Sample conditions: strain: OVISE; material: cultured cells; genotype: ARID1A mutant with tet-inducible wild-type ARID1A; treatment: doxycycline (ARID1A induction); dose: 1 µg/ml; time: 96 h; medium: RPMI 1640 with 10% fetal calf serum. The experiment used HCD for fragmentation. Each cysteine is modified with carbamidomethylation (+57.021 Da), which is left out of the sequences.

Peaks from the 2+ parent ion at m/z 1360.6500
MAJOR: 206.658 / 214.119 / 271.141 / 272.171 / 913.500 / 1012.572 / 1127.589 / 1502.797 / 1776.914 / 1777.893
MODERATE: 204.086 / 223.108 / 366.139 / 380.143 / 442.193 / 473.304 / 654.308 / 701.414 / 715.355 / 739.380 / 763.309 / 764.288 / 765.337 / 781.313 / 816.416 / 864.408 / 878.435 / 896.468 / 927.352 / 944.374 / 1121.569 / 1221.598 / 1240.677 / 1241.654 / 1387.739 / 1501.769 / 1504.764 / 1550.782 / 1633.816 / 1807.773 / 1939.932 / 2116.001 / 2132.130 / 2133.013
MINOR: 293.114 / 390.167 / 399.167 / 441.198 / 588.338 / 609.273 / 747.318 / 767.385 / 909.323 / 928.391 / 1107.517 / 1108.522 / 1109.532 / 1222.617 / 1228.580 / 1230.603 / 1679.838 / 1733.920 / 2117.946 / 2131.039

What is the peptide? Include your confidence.
#1 NVGMSYEYPEYFLDVPDLDNVIK (0.99)

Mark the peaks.
214.119 b2; 271.141 b3; 293.114 int. YE; 380.143 int. SYE; 390.167 int. EYP; 441.198 int. PDLD; 473.304 y4; 588.338 y5; 654.308 int. PDLDNV; 701.414 y6; 763.309 b7-H2O; 764.288 b7-NH3; 765.337 int. PEYFLD; 767.385 y13-NH3++; 781.313 b7; 896.468 y8-NH3; 913.500 y8; 927.352 b8-NH3; 944.374 b8; 1012.572 y9; 1107.517 y18-H2O++; 1127.589 y10; 1240.677 y11; 1387.739 y12; 1550.782 y13; 1679.838 y14; 1776.914 y15; 1807.773 b15; 1939.932 y16

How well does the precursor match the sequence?
Compared with the calculated m/z (1360.6436), the error amounts to +4.7 ppm.

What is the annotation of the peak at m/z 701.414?
The ion at m/z 701.414 is y6, corresponding to the last 6 residues (LDNVIK), charge 1+.